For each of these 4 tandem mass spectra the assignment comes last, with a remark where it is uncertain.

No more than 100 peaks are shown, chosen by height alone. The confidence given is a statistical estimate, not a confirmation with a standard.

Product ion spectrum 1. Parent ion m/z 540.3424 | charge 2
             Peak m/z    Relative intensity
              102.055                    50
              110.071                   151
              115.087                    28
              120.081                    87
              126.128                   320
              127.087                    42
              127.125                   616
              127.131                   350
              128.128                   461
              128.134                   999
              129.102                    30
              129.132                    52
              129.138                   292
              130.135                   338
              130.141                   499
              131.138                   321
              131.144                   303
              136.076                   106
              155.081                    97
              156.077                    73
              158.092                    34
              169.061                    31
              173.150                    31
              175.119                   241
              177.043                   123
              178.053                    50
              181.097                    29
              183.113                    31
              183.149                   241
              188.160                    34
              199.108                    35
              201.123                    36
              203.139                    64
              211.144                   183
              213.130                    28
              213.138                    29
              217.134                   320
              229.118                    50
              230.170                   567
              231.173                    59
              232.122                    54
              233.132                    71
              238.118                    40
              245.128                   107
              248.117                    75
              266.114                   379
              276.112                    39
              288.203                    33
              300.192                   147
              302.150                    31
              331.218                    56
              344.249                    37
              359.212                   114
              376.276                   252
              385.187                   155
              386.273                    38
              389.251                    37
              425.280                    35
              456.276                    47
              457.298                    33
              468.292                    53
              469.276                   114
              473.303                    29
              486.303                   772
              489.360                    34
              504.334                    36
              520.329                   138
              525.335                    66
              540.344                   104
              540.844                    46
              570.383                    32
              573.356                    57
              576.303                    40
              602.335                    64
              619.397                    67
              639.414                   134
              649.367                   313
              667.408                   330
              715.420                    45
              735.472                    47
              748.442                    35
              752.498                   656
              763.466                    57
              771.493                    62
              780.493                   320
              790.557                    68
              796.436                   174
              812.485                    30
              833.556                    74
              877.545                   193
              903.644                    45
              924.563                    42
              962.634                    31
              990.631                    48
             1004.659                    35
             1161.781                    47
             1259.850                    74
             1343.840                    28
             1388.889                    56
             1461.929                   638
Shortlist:
1. (+229.16)-RSPPIPLA, probability 60%
What each peak is: 203.139 y2, 300.192 y3, 386.273 b1, 473.303 b2, 667.408 b4, 780.493 b5, 877.545 b6, 990.631 b7, 456.276 b2-NH3, 763.466 b5-NH3, 639.414 a4, 752.498 a5, 962.634 a7, 540.344 parent^2+, 230.170 tag ion, 126.128 tag reporter, 127.125 tag reporter, 127.131 tag reporter, 128.128 tag reporter, 128.134 tag reporter, 129.132 tag reporter, 129.138 tag reporter, 130.135 tag reporter, 130.141 tag reporter, 131.138 tag reporter, 131.144 tag reporter, 231.173 tag ion iso1, 540.844 parent^2+ iso1

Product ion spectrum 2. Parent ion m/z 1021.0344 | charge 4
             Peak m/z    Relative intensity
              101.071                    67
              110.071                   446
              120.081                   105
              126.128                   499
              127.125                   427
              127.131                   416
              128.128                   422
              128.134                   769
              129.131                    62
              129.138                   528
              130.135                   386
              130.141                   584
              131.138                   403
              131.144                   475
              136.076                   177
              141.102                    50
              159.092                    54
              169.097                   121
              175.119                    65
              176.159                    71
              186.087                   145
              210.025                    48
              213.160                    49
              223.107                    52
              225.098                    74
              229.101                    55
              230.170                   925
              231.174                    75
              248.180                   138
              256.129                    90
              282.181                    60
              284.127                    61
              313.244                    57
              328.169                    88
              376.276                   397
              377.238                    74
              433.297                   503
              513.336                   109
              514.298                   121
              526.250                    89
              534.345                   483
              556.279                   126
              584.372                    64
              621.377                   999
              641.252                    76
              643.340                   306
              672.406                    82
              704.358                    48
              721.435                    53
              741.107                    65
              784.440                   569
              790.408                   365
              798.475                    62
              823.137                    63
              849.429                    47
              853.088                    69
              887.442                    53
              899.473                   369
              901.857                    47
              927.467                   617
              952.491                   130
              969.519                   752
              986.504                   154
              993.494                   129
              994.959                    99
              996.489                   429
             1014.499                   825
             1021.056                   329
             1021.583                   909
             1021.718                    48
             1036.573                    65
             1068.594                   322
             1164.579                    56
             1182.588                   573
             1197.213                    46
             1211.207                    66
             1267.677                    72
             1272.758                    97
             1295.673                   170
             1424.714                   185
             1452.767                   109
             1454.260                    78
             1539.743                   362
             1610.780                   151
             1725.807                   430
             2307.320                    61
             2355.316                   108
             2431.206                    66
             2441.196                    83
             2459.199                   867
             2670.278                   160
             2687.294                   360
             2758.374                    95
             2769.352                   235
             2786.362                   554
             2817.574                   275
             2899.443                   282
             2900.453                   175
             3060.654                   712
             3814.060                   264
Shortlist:
1. (+229.16)-FHEFHSPALEDADFDNK(+229.16)PMVLLVGQYSTGK(+229.16) picked at isotope +1, probability 99%
What each peak is: 376.276 y1, 433.297 y2, 534.345 y3, 621.377 y4, 784.440 y5, 969.519 y7, 1068.594 y8, 2355.316 y17, 377.238 b1, 514.298 b2, 643.340 b3, 790.408 b4, 927.467 b5, 1014.499 b6, 556.279 b7^2+, 1182.588 b8, 1295.673 b9, 1424.714 b10, 1539.743 b11, 1610.780 b12, 1725.807 b13, 2459.199 b17, 2687.294 b19, 2786.362 b20, 2899.443 b21, 952.491 y7-NH3, 996.489 b6-H2O, 1164.579 b8-H2O, 2441.196 b17-H2O, 2670.278 b19-NH3, 2769.352 b20-NH3, 899.473 a5, 986.504 a6, 1267.677 a9, 2431.206 a17, 2758.374 a20, 141.102 internal PA-CO, 169.097 internal PA, 186.087 internal GQ, 213.160 internal VL, 225.098 internal HS, 229.101 internal PM, 256.129 internal SPA, 282.181 internal PAL, 328.169 internal PMV, 526.250 internal PALED, 101.071 Q immonium, 110.071 H immonium, 120.081 F immonium, 136.076 Y immonium, 230.170 tag ion, 126.128 tag reporter, 127.125 tag reporter, 127.131 tag reporter, 128.128 tag reporter, 128.134 tag reporter, 129.131 tag reporter, 129.138 tag reporter, 130.135 tag reporter, 130.141 tag reporter, 131.138 tag reporter, 131.144 tag reporter, 231.174 tag ion iso1, 2900.453 b21 iso1

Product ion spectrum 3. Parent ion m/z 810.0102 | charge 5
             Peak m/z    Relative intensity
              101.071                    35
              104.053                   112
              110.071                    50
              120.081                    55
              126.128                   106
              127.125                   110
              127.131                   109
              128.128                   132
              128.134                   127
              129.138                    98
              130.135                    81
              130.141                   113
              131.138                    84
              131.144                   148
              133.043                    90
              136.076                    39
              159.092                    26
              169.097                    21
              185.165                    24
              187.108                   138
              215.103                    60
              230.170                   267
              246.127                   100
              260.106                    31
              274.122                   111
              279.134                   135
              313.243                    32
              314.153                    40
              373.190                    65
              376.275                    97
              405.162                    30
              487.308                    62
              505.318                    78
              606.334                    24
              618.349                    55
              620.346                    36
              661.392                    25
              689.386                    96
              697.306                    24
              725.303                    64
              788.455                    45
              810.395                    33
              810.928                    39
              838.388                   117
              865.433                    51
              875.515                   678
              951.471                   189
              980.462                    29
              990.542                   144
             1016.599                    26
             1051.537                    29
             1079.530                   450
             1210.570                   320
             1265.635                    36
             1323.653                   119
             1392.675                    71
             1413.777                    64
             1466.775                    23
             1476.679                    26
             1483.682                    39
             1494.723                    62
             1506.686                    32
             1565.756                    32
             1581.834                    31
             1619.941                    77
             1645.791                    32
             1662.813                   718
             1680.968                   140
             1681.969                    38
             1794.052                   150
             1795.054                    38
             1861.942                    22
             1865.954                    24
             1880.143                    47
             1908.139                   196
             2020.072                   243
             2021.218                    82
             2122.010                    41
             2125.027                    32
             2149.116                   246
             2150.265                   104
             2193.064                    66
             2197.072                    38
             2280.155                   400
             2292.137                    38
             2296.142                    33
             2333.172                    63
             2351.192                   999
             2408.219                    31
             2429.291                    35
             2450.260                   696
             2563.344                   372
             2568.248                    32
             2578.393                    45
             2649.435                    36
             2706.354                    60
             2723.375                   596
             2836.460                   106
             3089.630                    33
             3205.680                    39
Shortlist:
1. DVMQNHLLQMLC(+57.02)LVAMEK(+229.16)PASTNSDDVRDEK(+229.16), probability 98%
What each peak is: 376.275 y1, 505.318 y2, 620.346 y3, 875.515 y5, 990.542 y6, 1494.723 y11, 1565.756 y12, 1662.813 y13, 2020.072 y14, 2149.116 y15, 2280.155 y16, 2351.192 y17, 2450.260 y18, 2563.344 y19, 2723.375 y20, 2836.460 y21, 215.103 b2, 725.303 b6, 838.388 b7, 951.471 b8, 1079.530 b9, 1210.570 b10, 1323.653 b11, 1483.682 b12, 487.308 y2-H2O, 1645.791 y13-NH3, 2333.172 y17-H2O, 2706.354 y20-NH3, 187.108 a2, 697.306 a6, 810.395 a7, 1051.537 a9, 169.097 internal PA, 246.127 internal LC(+57.02)-CO, 260.106 internal MQ, 274.122 internal LC(+57.02), 373.190 internal LQM, 405.162 internal MLC(+57.02), 618.349 internal MEK(+229.16), 689.386 internal AMEK(+229.16), 101.071 Q immonium, 104.053 M immonium, 110.071 H immonium, 133.043 C(cam) immonium, 230.170 tag ion, 126.128 tag reporter, 127.125 tag reporter, 127.131 tag reporter, 128.128 tag reporter, 128.134 tag reporter, 129.138 tag reporter, 130.135 tag reporter, 130.141 tag reporter, 131.138 tag reporter, 131.144 tag reporter

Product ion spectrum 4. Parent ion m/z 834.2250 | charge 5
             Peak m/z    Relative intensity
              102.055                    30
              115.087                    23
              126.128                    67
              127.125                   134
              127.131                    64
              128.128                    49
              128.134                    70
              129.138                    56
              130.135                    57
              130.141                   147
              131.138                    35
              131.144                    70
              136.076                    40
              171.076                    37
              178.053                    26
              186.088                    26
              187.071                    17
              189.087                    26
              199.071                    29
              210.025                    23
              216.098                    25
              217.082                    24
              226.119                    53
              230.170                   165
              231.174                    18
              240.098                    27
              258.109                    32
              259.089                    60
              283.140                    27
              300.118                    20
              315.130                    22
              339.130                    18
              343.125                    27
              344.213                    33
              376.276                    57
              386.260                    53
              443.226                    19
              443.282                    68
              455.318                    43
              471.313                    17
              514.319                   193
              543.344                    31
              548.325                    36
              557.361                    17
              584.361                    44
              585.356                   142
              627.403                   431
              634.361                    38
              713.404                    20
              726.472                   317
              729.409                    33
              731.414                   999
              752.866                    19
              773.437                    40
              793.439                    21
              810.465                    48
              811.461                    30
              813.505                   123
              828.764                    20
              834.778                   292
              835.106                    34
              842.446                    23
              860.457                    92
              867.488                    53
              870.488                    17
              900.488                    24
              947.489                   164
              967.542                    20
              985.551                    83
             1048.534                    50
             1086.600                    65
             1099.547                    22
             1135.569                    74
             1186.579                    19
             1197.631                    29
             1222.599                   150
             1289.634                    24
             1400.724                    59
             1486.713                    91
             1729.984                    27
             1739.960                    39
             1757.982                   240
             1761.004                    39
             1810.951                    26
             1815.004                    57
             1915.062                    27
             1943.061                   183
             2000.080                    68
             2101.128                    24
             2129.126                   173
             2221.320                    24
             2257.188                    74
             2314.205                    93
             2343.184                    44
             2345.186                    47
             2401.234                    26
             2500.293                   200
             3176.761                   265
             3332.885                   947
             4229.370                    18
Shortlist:
1. (+229.16)-NVALVSGDTENAK(+229.16)GQGEQGSTGGTNISSTSEPK(+229.16)EE picked at isotope +1, probability 95%
What each peak is: 634.361 y3, 731.414 y4, 860.457 y5, 947.489 y6, 1048.534 y7, 1135.569 y8, 1222.599 y9, 344.213 b1, 443.282 b2, 514.319 b3, 627.403 b4, 726.472 b5, 813.505 b6, 985.551 b8, 1086.600 b9, 1400.724 b12, 1757.982 b13, 1815.004 b14, 1943.061 b15, 2000.080 b16, 2129.126 b17, 2257.188 b18, 2314.205 b19, 2401.234 b20, 713.404 y4-H2O, 842.446 y5-H2O, 967.542 b8-H2O, 1197.631 b10-H2O, 1739.960 b13-H2O, 870.488 b13-H2O^2+, 1729.984 a13, 1915.062 a15, 2101.128 a17, 171.076 internal ST-H2O, 186.088 internal NA, 187.071 internal GE, 189.087 internal ST, 199.071 internal DT-H2O, 216.098 internal TN, 217.082 internal DT, 240.098 internal EQ-H2O, 258.109 internal EQ, 315.130 internal ENA, 455.318 internal PK(+229.16), 543.344 internal NAK(+229.16), 584.361 internal EPK(+229.16), 102.055 E immonium, 230.170 tag ion, 126.128 tag reporter, 127.125 tag reporter, 127.131 tag reporter, 128.128 tag reporter, 128.134 tag reporter, 129.138 tag reporter, 130.135 tag reporter, 130.141 tag reporter, 131.138 tag reporter, 131.144 tag reporter, 231.174 tag ion iso1

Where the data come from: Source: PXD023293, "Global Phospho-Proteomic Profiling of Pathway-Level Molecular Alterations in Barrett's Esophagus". Sample origin: Homo sapiens. Protein cleavage by trypsin. MS instrument: Q Exactive HF-X. Where isotope peaks gave a fragment's charge, it was converted to its singly charged m/z.